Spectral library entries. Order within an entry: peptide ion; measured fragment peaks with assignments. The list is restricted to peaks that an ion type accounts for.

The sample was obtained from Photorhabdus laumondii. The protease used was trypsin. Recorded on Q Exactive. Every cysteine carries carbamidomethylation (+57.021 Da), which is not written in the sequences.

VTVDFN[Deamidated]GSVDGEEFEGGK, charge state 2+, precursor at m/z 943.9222
147.113   14 "y1" | 173.129   64 "a2" | 183.113   48 "b2-H2O" | 201.124   100 "b2" | 204.135   11 "y2" | 215.103   18 "int VD" | 235.108   17 "int DF-CO" | 261.156   54 "y3" |
263.104   16 "int DF" | 282.181   48 "b3-H2O" | 316.150   43 "int TVD" | 362.171   13 "int VDF" | 390.199   32 "y4" | 415.219   44 "b4" | 463.220   17 "int TVDF" | 537.267   38 "y5" |
544.278   12 "b5-H2O" | 666.310   28 "y6" | 736.813   17 "y14^2" | 852.374   70 "y8" | 967.401   75 "y9" | 1066.473   43 "y10" | 1153.500   31 "y11" | 1210.524   63 "y12" |
1307.542   11 "y13-H2O" | 1308.530   12 "y13-NH3" | 1325.553   92 "y13" | 1472.619   39 "y14" | 1587.648   45 "y15" | 1686.721   12 "y16"
Estimated confidence: 99%

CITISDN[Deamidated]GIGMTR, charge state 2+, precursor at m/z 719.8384
133.043   10 "a1" | 175.119   8 "y1" | 183.113   7 "int IS-H2O" | 187.144   10 "int IT-CO" | 201.124   6 "int IS" | 215.139   8 "int IT" | 246.127   100 "a2" | 274.122   30 "b2" |
357.159   33 "b3-H2O" | 375.170   30 "b3" | 464.229   8 "y4" | 470.245   6 "b4-H2O" | 634.336   37 "y6" | 749.362   22 "y7" | 864.389   13 "y8" | 951.420   51 "y9" |
1064.507   18 "y10" | 1165.555   46 "y11"
Estimated confidence: 99%

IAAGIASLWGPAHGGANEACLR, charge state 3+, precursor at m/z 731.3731
157.134   47 "a2" | 159.092   17 "immonium W" | 175.119   11 "y1" | 185.129   76 "b2" | 200.103   10 "int AAG" | 201.087   5 "int EA" | 242.150   21 "int AGI" | 256.165   13 "b3" |
285.192   28 "a4" | 313.187   53 "b4" | 363.177   5 "int GPAH" | 398.276   21 "a5" | 426.270   8 "b5" | 519.271   10 "y4" | 542.752   25 "y10^2" | 566.328   4 "b7-H2O" |
626.797   29 "y12^2" | 655.307   68 "y13^2" | 739.835   10 "y14-NH3^2" | 748.347   75 "y14^2" | 762.356   6 "y6" | 804.889   25 "y15^2" | 839.400   7 "y16-H2O^2" | 848.405   53 "y16^2" |
874.919   8 "y17-H2O^2" | 883.924   100 "y17^2" | 890.412   13 "y8" | 940.467   13 "y18^2" | 947.437   66 "y9" | 968.977   31 "y19^2" | 1004.496   40 "y20^2" | 1040.016   20 "y21^2" |
1084.496   28 "y10" | 1155.534   6 "y11" | 1252.588   27 "y12" | 1309.608   46 "y13" | 1495.688   17 "y14"
Estimated confidence: 99%